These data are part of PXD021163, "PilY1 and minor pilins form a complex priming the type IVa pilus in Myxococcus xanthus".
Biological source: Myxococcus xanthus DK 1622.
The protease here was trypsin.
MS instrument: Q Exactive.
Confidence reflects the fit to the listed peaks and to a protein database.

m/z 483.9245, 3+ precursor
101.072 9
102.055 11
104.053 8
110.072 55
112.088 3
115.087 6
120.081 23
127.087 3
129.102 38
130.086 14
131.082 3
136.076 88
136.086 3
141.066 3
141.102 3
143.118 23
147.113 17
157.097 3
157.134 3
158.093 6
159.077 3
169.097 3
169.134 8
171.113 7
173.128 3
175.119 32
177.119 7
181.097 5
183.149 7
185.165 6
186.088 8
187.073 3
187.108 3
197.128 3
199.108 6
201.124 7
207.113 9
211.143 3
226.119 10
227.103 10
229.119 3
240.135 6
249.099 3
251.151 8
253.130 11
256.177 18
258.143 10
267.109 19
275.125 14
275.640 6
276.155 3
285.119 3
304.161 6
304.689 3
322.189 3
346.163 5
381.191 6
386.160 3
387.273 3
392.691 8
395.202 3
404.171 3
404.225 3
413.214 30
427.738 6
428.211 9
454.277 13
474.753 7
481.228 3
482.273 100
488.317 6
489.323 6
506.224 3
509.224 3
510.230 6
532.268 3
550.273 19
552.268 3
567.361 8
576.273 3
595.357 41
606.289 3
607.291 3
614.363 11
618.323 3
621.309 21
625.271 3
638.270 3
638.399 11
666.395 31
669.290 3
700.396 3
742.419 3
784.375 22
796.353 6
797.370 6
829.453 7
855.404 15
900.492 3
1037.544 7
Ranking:
1. RVPEIAYAHHEK: firm, 99%
PTMs: none | Precursor error: -0.5 ppm | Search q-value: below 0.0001 | Protein match: GAF domain protein (MXAN_6298, Q1CYV0) | Position in protein: 409-420 | Organism: Myxococcus xanthus | Precursor neutral mass: 1448.752 Da | Order taken from the database: R1-V2
Interpreted peaks: 482.273: b4, 136.076: Y immonium, 110.072: H immonium, 595.357: b5, 129.102: y1-H2O, 666.395: b6, 413.214: y3, 120.081: b2-NH3 2+, 784.375: y6, 621.309: y5, 550.273: y4, 267.109: internal HE, 256.177: b2, 147.113: y1, 855.404: y7, 130.086: y1-NH3, 275.125: internal HH, 454.277: a4, 638.399: a6, 102.055: E immonium, 258.143: y2-H2O, 227.103: internal PE, 207.113: y3 2+, 428.211: y7 2+, 392.691: y6 2+, 567.361: a5, 169.134: internal VP-CO, 177.119: b3 2+, 1037.544: b9, 829.453: b7, 199.108: internal PE-CO, 275.640: y4 2+, 346.163: internal AHH, 900.492: b8, 112.088: R-NH3 immonium, 509.224: internal YAHH, 532.268: y4-H2O, 395.202: y3-H2O, 197.128: internal VP, 249.099: internal HE-H2O, 276.155: y2